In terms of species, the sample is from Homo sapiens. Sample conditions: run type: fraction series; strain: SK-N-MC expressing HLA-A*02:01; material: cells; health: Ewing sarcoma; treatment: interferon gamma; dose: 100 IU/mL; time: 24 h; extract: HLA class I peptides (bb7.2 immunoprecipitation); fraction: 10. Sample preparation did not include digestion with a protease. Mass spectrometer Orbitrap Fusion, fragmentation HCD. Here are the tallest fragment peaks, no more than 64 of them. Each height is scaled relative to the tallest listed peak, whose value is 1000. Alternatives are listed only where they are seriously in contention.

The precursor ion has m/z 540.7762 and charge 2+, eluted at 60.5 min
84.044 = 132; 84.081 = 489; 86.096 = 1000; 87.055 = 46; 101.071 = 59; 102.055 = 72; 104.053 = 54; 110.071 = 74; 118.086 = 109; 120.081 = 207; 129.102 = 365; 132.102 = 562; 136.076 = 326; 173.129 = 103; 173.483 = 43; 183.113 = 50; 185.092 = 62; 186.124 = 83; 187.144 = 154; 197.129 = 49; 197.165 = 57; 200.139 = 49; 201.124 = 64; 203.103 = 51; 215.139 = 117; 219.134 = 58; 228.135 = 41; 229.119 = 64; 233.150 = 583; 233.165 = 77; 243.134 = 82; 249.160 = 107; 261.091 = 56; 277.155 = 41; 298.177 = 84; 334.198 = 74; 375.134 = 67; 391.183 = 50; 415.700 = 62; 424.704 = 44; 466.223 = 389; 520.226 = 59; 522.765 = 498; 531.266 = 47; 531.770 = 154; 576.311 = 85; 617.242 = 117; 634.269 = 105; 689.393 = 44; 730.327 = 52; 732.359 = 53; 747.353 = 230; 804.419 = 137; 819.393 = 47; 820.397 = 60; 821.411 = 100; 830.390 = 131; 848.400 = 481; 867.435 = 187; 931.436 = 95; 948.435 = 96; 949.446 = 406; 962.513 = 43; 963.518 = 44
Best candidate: KMMENLTTL (0.99)
PTMs: none; Molecular formula: C45H81N11O15S2; Calculated monoisotopic mass: 1079.5355 Da; Mass error: +2.2 ppm; Explained intensity: 62%; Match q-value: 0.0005; Protein: Leucine-rich repeat-containing protein 40 (LRRC40, Q9H9A6); Protein's organism: Homo sapiens; Measured neutral mass: 1079.538 Da; Residues whose order the peaks leave open: K1-M2
Peak assignments: 132.10 = y1; 233.15 = y2; 334.20 = y3; 821.41 = y7; 391.18 = b3; 520.23 = b4; 634.27 = b5; 747.35 = b6; 848.40 = b7; 424.70 = b7(2+); 949.45 = b8; 215.14 = y2-H2O; 617.24 = b5-NH3; 730.33 = b6-NH3; 830.39 = b7-H2O; 415.70 = b7-H2O(2+); 931.44 = b8-H2O; 466.22 = b8-H2O(2+); 531.77 = precursor-H2O(2+); 185.09 = int. TT-H2O; 200.14 = int. NL-CO; 203.10 = int. TT; 228.14 = int. NL; 261.09 = int. ME; 375.13 = int. MEN; 84.04 = imm E-H2O; 84.08 = imm K-NH3; 86.10 = imm L/I; 87.06 = imm N; 102.06 = imm E; 104.05 = imm M